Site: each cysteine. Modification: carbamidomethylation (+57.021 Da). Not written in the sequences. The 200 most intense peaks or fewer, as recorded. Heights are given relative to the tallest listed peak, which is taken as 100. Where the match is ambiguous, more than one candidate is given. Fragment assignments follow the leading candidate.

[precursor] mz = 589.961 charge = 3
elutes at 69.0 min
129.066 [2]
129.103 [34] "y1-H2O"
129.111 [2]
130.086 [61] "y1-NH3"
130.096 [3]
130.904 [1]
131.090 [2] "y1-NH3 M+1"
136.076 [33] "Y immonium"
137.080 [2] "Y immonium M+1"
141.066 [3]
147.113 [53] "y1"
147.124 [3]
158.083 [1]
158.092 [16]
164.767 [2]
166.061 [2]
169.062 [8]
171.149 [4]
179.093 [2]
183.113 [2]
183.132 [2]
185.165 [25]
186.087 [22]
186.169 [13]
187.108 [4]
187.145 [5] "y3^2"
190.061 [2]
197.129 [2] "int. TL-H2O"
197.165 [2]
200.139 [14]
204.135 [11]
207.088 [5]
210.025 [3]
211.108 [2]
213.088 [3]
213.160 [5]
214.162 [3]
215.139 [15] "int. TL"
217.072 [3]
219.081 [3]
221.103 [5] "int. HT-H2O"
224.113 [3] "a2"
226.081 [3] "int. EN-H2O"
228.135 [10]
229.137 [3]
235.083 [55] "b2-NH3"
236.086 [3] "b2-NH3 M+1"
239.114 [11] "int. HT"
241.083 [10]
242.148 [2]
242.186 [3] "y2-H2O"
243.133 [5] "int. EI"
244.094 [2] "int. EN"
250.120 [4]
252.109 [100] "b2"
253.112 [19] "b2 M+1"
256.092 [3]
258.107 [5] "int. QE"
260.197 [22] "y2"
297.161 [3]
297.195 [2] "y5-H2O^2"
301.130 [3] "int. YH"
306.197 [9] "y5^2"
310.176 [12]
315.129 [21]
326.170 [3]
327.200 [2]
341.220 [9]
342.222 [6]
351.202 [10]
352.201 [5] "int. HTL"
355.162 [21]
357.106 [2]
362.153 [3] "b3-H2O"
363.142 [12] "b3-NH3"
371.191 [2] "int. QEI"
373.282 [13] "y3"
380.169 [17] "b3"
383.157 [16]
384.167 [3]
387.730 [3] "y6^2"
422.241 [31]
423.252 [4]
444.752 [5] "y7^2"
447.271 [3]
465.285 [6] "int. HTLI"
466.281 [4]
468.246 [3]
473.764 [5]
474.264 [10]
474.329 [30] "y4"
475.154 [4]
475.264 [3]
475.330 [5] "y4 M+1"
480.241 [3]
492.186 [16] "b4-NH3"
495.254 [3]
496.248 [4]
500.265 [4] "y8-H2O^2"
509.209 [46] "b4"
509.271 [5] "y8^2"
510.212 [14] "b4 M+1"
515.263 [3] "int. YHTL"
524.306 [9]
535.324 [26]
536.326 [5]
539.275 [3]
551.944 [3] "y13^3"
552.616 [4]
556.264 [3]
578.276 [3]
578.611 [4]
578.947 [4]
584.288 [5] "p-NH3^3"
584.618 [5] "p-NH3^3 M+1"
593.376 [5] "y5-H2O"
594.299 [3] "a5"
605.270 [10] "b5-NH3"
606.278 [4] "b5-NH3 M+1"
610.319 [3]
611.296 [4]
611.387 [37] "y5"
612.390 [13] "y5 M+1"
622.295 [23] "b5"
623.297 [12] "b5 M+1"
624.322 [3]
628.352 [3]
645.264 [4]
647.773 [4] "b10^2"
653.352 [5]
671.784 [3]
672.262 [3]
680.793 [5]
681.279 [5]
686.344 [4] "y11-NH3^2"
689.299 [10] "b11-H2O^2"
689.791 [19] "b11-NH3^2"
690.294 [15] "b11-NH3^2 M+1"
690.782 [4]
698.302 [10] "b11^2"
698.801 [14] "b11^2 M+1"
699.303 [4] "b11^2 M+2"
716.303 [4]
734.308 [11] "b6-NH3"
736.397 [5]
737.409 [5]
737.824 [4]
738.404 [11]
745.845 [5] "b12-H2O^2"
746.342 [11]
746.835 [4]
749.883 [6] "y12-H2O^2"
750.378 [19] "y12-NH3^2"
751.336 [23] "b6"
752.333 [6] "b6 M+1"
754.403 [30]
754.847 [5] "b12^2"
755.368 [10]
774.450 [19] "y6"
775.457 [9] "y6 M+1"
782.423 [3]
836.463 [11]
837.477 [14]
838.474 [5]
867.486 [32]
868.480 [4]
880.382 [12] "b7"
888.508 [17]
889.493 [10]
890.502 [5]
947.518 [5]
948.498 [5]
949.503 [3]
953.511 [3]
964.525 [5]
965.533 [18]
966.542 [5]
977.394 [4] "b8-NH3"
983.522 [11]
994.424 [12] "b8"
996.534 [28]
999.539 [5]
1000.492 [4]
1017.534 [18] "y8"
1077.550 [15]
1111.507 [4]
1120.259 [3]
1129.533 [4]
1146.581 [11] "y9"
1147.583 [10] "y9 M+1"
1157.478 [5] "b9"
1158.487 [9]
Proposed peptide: NHQEIEENYHTLIK (near certain)
Modifications: none | Chemical formula: C77H118N22O26 | Calculated monoisotopic mass: 1766.8588 Da | Intensity explained: 56% | Cleavages seen: 13 of 13 | Measured neutral mass: 1766.861 Da | Order taken from the database: none

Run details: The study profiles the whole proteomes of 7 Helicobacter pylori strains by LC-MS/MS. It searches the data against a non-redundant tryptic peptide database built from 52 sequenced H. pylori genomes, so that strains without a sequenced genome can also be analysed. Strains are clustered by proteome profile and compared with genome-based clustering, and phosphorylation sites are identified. Recorded for this sample: organism: Helicobacter pylori. Peptides were generated by digestion with trypsin.